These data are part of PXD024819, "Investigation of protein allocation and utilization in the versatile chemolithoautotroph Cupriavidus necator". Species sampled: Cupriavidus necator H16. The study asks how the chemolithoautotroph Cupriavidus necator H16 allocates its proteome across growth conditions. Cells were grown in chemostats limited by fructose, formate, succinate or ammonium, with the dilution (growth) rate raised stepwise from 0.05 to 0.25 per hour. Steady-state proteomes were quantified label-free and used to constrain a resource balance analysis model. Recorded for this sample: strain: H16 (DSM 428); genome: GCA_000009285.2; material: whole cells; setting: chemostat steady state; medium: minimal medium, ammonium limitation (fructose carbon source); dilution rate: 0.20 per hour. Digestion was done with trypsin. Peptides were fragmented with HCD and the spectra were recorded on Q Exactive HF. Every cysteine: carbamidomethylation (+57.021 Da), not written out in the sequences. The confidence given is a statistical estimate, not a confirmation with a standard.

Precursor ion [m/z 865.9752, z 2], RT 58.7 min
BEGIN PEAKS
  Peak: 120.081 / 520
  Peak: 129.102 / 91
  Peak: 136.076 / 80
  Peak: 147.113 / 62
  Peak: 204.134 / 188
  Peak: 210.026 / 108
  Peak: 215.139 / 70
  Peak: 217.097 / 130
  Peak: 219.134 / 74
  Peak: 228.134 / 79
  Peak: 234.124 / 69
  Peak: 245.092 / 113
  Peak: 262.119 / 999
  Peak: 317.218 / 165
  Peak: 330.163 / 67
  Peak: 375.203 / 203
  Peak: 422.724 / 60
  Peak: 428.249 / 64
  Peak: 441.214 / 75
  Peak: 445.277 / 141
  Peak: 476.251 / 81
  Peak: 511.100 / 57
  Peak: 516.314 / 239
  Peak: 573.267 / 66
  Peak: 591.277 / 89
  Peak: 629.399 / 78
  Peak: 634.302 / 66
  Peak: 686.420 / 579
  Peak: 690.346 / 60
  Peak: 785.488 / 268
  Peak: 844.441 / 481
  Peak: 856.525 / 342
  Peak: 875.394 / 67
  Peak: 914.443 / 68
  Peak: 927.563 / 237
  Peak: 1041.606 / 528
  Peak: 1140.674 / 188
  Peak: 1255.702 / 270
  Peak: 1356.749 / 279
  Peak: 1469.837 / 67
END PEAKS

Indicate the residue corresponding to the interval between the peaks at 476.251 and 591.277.
Here the gap is 115.026, a match for aspartate (D) with its residue mass of 115.027.

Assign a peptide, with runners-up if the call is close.
FNLTDVNAAVGLAQLGK (prob. 99%)

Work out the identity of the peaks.
y1+ (147.113) | y2+ (204.134) | y3+ (317.218) | y4+ (445.277) | y5+ (516.314) | y6+ (629.399) | y7+ (686.420) | y8+ (785.488) | y9+ (856.525) | y10+ (927.563) | y11+ (1041.606) | y12+ (1140.674) | y13+ (1255.702) | y14+ (1356.749) | y15+ (1469.837) | b2+ (262.119) | b3+ (375.203) | b4+ (476.251) | b5+ (591.277) | b6+ (690.346) | y1-H2O+ (129.102) | y4-NH3+ (428.249) | b2-NH3+ (245.092) | b5-H2O+ (573.267) | a2+ (234.124) | int LT (215.139) | int NL (228.134) | int LTD (330.163) | imm(F) (120.081)

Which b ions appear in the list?
b2, b3, b4, b5 and b6.

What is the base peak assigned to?
Peak at m/z 262.119, assigned b2+: the first 2 residues (FN), charge 1+.

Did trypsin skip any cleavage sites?
Missed sites: 0.

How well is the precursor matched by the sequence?
The expected m/z is 865.9754, making the error -0.3 ppm.